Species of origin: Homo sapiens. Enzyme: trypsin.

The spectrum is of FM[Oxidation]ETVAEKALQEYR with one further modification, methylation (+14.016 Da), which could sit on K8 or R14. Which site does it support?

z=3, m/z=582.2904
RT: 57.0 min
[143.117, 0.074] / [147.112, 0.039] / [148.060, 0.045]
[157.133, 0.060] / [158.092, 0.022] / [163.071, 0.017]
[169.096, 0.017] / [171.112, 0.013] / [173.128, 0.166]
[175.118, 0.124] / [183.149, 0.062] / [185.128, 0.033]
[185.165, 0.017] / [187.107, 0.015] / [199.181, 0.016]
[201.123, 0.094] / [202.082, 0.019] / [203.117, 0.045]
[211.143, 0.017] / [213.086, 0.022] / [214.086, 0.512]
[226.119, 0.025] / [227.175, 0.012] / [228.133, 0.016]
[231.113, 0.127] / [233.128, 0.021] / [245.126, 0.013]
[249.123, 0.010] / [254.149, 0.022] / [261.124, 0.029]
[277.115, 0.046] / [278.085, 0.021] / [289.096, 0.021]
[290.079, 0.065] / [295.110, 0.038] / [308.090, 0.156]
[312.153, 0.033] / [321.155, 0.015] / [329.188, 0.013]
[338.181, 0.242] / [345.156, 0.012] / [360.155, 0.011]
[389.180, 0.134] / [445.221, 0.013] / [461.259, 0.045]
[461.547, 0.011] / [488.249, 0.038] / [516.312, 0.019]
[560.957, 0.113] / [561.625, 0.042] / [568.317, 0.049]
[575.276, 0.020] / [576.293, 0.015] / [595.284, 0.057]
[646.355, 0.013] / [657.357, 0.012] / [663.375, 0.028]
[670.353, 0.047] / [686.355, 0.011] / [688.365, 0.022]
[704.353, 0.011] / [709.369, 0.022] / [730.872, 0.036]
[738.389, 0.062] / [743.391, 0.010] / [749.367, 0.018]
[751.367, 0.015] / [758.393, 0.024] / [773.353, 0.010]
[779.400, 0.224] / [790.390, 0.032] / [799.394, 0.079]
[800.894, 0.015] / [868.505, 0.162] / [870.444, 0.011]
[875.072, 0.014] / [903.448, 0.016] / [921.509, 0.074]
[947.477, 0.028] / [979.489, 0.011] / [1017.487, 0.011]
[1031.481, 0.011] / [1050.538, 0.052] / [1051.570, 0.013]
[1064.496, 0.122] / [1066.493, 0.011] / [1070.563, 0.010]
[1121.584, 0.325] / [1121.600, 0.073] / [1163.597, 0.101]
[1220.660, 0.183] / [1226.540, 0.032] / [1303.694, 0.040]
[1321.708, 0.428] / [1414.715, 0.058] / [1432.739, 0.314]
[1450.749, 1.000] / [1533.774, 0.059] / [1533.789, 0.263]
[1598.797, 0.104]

Judged by y1 at 175.118, y2 at 338.181 and y6 at 779.400, the fit is to K8 and not to R14. FM[Oxidation]ETVAEK[Methyl]ALQEYR, with K8 as the site.

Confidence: 90%
What each peak is: internal-VA-CO (143.12), internal-AL-CO (157.13), y1-NH3 (158.09), internal-VA (171.11), internal-TV-CO (173.13), y1 (175.12), internal-AL (185.13), internal-TV (201.12), b2-CH4SO (231.11), b2 (295.11), y2-NH3 (321.16), y2 (338.18), b3-CH4SO (360.16), y7^2+ (461.26), precursor-CH4SO^3+ (560.96), precursor-H2O^3+ (576.29), y4 (595.28), y6 (779.40), y13-H2O^2+ (790.39), y13^2+ (799.39), y7 (921.51), y9 (1121.60), y10 (1220.66), y11-H2O (1303.69), y11 (1321.71), y12-H2O (1432.74), y12 (1450.75), y13-CH4SO (1533.79)